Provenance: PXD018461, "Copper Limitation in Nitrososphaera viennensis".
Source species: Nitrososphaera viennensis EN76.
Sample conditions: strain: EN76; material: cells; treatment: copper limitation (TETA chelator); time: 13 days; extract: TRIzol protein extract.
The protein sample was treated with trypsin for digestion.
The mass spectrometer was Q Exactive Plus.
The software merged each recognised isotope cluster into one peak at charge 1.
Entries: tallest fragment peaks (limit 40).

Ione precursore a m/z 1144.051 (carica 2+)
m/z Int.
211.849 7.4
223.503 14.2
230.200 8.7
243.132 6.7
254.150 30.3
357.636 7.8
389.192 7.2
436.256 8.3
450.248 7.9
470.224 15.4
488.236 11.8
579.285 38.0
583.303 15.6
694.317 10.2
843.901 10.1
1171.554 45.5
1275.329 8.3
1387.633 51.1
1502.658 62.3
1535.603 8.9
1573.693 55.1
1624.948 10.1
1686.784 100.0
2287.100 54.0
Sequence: GTIESILADTDFMKADEQFR (highly likely, 90%)
Modifications: none
Elemental formula: C99H155N25O35S
Calculated mass: 2286.0838 Da
Share of listed intensity explained: 85%
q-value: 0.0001
Protein's organism: Nitrososphaera viennensis
Neutral mass: 2286.087 Da
Residues whose order the peaks leave open: G1-S5, T10-D11, F12-A15, Q18-R20
Fragment matches: 450.248: y3, 579.285: y4, 694.317: y5, 1171.554: y9, 1387.633: y11, 1502.658: y12, 1573.693: y13, 1686.784: y14, 843.901: y14²⁺, 488.236: b5, 254.150: b3-H2O, 470.224: b5-H2O, 583.303: b6-H2O, 2287.100: parent